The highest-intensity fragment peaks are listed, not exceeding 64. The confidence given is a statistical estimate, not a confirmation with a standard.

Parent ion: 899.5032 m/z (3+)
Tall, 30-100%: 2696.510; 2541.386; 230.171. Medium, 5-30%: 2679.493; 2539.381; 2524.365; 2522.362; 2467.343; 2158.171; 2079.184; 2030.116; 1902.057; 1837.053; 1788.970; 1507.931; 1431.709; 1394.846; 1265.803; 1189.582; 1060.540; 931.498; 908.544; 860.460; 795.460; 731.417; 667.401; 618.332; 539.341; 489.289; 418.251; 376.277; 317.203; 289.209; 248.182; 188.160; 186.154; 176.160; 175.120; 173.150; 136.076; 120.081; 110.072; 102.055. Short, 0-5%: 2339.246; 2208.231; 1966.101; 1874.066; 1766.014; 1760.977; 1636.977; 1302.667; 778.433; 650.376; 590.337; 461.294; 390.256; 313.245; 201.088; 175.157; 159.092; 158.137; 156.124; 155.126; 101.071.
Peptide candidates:
#1 [+229.1629]-STAELEAEELEK[+229.1629]LQQYK[+229.1629] (0.99)
Backbone bonds with an ion: 16 of 16
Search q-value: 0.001
Protein: Targeting protein for Xklp2 (TPX2, Q9ULW0)
Position in protein: 385-401
Organism: Homo sapiens
Peak assignments: 230.171 is whole tag; 2696.510 is p; 376.277 is y1; 618.332 is b4; 860.460 is b6; 1788.970 is b12; 539.341 is y2; 1265.803 is y6; 731.417 is b5; 317.203 is b1; 795.460 is y4; 667.401 is y3; 136.076 is immonium Y; 908.544 is y5; 418.251 is b2; 1189.582 is b9; 1060.540 is b8; 489.289 is b3; 931.498 is b7; 1507.931 is y8; 1902.057 is b13; 2030.116 is b14; 1837.053 is y11; 289.209 is a1; 1431.709 is b11; 1394.846 is y7; 102.055 is immonium E; 2158.171 is b15; 2079.184 is y13; 590.337 is a4; 778.433 is y4-17; 1760.977 is a12; 1636.977 is y9; 1766.014 is y10; 461.294 is a3; 1302.667 is b10; 1874.066 is a13; 390.256 is a2; 201.088 is int(AE); 101.071 is immonium Q; 2208.231 is y14; 1966.101 is y12; 650.376 is y3-17

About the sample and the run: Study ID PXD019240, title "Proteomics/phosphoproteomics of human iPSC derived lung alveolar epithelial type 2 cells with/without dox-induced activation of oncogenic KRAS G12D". The material is from Homo sapiens. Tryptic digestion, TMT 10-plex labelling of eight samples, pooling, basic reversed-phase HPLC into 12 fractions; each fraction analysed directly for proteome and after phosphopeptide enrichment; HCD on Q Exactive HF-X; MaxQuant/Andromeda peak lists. Sample details: strain: iPSC line with NKX2-1 GFP and SFTPC tdTomato reporters; material: iPSC-derived alveolar epithelial type 2 cells; genotype: doxycycline-inducible KRAS G12D in AAVS1; extract: whole proteome; tmt mix: doxycycline vs vehicle. Proteins were cut into peptides with trypsin. These spectra were measured on Q Exactive HF-X. Fragments with a clear isotope pattern were recalculated as singly charged ions.